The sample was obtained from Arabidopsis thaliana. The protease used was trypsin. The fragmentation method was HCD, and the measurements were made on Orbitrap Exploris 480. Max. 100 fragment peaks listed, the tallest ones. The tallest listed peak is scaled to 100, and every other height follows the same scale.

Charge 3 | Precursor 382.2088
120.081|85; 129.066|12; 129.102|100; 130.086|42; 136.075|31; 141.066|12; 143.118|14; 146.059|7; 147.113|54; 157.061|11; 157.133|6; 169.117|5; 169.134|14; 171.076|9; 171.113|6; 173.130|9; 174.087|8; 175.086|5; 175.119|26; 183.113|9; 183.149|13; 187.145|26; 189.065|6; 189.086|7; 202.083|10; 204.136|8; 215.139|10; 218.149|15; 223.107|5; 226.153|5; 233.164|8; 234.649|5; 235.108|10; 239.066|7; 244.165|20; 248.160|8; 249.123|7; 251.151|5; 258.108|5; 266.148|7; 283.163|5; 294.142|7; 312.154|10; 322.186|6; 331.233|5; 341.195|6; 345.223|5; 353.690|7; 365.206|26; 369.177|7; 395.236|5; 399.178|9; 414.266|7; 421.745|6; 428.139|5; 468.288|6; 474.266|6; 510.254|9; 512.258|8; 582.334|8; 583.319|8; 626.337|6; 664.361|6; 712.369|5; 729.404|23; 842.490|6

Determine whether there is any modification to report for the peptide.
No, none.

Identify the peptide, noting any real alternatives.
NSTLFNHLAK - 0.99

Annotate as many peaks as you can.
{"147.113": "y1", "218.149": "y2", "331.233": "y3", "468.288": "y4", "234.649": "y4^2+", "582.334": "y5", "729.404": "y6", "365.206": "y6^2+", "842.490": "y7", "421.745": "y7^2+", "202.083": "b2", "129.102": "y1-18", "130.086": "y1-17", "283.163": "y5-17^2+", "712.369": "y6-17", "399.178": "b7-17^2+", "174.087": "a2", "322.186": "internal HLA", "512.258": "internal LFNH", "120.081": "immonium F"}

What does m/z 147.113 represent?
The m/z 147.113 peak is y1, meaning the last residue (K), charge 1+.